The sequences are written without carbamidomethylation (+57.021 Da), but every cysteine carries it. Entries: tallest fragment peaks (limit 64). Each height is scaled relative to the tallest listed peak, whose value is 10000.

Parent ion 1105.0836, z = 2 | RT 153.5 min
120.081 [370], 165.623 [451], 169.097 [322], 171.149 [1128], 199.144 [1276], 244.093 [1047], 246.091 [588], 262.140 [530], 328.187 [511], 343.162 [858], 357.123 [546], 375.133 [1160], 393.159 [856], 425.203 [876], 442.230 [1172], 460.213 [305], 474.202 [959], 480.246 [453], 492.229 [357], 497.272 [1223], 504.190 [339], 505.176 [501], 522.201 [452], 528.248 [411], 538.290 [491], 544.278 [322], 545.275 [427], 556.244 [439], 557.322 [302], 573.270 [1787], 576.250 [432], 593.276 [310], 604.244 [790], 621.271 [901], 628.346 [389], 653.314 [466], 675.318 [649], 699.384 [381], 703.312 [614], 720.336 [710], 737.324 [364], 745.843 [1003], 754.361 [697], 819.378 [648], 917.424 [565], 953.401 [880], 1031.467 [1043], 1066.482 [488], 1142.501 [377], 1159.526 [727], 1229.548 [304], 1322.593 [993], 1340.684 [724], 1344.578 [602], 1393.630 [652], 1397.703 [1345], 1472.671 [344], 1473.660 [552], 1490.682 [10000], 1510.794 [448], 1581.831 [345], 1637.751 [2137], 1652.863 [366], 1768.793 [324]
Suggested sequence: APAAFVAALGPETGGTAAAALPER (prob. 90%)
Modified residues: none
Formula: C98H157N27O31
Matched intensity: 11%
Bond coverage: 6 of 23
Observed mass: 2208.153 Da
Fragment ions: 1340.684 is y14, 1397.703 is y15, 1510.794 is y16, 1581.831 is y17, 1652.863 is y18, 169.097 is b2, 628.346 is b7, 699.384 is b8, 497.272 is y4-NH3, 120.081 is F immonium
Another precursor seems to contribute: VVENMFPAYQNYTDLYDK (2+), giving 199.144 is b2, 262.140 is y2, 328.187 is b3, 425.203 is y3, 442.230 is b4, 538.290 is y4, 573.270 is b5, 653.314 is y5, 720.336 is b6, 754.361 is y6, 917.424 is y7, 1031.467 is y8, 1159.526 is y9, 1322.593 is y10, 1393.630 is y11, 1490.682 is y12, 1637.751 is y13, 1768.793 is y14

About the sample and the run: Sample details: organism: Gallus gallus; fraction: high-pH fraction 7. The digestion used trypsin. Fragmentation by HCD; spectra measured on Q Exactive.